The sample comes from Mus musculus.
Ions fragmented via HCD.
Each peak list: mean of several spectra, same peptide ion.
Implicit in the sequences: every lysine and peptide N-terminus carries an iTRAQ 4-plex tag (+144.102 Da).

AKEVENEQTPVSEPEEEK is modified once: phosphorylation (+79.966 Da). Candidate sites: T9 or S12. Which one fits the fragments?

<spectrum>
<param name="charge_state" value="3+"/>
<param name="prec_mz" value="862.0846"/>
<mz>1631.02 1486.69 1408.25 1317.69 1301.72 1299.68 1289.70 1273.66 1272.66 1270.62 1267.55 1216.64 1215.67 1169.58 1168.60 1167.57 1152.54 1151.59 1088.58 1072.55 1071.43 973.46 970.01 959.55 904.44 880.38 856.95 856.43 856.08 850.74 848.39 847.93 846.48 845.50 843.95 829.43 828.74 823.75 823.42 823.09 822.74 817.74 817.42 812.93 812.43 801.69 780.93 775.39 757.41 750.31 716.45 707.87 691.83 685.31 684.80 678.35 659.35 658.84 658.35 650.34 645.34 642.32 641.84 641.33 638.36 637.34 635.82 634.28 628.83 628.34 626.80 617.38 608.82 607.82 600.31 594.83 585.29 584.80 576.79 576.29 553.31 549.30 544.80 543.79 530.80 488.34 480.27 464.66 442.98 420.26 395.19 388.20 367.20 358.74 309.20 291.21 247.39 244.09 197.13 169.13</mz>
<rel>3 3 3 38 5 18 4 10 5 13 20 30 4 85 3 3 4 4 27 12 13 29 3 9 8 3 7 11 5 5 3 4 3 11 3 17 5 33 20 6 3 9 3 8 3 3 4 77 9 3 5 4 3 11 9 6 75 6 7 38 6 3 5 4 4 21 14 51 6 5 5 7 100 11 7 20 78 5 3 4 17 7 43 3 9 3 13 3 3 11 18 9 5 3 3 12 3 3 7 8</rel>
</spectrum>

When tested against y9^2+ at 634.28, b9^2+ at 659.35 and b9 at 1317.69, the placement at S12 holds and the placement at T9 does not. The modified residue is S12: AKEVENEQTPVS[Phospho]EPEEEK.

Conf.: 99%
Peaks accounted for:
169.13,int. PV-CO
197.13,int. PV
244.09,int. EN
291.21,y1
309.20,b3^2+
358.74,b4^2+
388.20,y5^2+
420.26,y2
480.27,b6^2+
488.34,b2
544.80,b7^2+
549.30,y3
585.29,y9-H3PO4^2+
600.31,b8-NH3^2+
608.82,b8^2+
617.38,b3
634.28,y9^2+
635.82,y10-H3PO4^2+
650.34,b9-H2O^2+
659.35,b9^2+
678.35,y4
684.80,y10^2+
685.31,y10^2+ isotope
707.87,b10^2+
716.45,b4
757.41,b11^2+
775.39,y5
829.43,precursor-H3PO4^3+
845.50,b5
856.08,precursor-H2O^3+
856.43,precursor-H2O^3+ isotope
904.44,y6
959.55,b6
973.46,y7-H3PO4
1071.43,y7
1088.58,b7
1169.58,y9-H3PO4
1216.64,b8
1267.55,y9
1270.62,y10-H3PO4
1289.70,a9
1299.68,b9-H2O
1317.69,b9